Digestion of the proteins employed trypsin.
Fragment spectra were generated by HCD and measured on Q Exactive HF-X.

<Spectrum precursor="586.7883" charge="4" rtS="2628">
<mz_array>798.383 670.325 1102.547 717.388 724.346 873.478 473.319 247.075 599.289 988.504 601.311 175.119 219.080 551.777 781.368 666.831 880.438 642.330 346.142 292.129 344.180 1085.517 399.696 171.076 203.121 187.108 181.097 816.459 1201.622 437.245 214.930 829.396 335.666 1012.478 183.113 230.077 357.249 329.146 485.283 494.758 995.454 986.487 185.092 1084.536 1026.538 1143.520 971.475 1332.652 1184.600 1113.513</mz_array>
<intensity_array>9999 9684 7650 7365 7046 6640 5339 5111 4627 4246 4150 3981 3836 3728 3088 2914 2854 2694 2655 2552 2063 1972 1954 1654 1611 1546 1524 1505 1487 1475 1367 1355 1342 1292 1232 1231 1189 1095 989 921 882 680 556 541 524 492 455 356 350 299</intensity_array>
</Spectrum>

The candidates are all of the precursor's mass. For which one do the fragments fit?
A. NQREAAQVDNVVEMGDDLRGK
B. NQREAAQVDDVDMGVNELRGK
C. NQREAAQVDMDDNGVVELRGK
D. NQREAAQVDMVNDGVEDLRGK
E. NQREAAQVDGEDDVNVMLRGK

Result: D, NQREAAQVDMVNDGVEDLRGK. Looking at matched b and y ions, we get 10 for A, 10 for B, 13 for C, 21 for D and 10 for E.

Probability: 99%
Peak labels:
798.383: b7
670.325: b6
1102.547: y10
717.388: y6
724.346: y13++
873.478: y8
473.319: y4
247.075: int DM
599.289: b5
988.504: y9
601.311: y11++
219.080: int DM-CO
551.777: y10++
666.831: y12++
642.330: a6
346.142: int VDM
1085.517: y10-NH3
399.696: b7++
187.108: y2-NH3
816.459: y7
1201.622: y11
437.245: y8++
829.396: y15-NH3++
335.666: b6++
1012.478: b9
230.077: int ND
329.146: int VND
494.758: y9++
995.454: b9-NH3
1084.536: y10-H2O
1143.520: b10
971.475: y9-NH3
1332.652: y12